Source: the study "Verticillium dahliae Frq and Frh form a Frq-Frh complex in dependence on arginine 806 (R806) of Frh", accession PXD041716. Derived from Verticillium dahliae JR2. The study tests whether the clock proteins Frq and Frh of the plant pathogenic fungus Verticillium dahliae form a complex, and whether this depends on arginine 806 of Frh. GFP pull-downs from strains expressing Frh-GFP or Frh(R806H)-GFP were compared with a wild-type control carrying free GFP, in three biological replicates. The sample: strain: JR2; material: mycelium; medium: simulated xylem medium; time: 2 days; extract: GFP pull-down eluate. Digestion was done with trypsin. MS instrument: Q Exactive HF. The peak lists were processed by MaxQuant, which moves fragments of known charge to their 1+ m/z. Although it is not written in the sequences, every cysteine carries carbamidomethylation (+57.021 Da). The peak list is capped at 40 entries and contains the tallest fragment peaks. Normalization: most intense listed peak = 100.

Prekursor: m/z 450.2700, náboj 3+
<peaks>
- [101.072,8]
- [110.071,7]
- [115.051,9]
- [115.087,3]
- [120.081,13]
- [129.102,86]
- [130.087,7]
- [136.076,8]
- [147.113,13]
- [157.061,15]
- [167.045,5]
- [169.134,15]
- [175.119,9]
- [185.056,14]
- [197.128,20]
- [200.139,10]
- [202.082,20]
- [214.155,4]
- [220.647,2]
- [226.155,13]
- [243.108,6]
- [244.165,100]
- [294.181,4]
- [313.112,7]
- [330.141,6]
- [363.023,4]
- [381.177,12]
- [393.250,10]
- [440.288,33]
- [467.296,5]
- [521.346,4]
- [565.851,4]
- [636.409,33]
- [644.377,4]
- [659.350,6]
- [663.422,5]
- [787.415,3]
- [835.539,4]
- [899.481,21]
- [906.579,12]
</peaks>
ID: SNQLAAKPVPVPK
Estimated confidence: near certain
PTMs: none
Molecular formula: C61H105N17O17
Calculated monoisotopic mass: 1347.7874 Da
Mass error: +0.5 ppm
Cleavages seen: 8 of 12
Observed mass: 1347.788 Da
Peaks accounted for: y2 (244.165) | y1-H2O (129.102) | y6 (636.409) | y4 (440.288) | b2 (202.082) | int PV (197.128) | int PV-CO (169.134) | b2-NH3 (185.056) | y1 (147.113) | y2-H2O (226.155) | y9 (906.579) | int AK (200.139) | int PVPV (393.250) | immonium Q (101.072) | b3-NH3 (313.112) | y1-NH3 (130.087) | b3 (330.141) | int NQ (243.108) | int PVP (294.181) | y11-NH3++ (565.851) | y8 (835.539) | y4++ (220.647)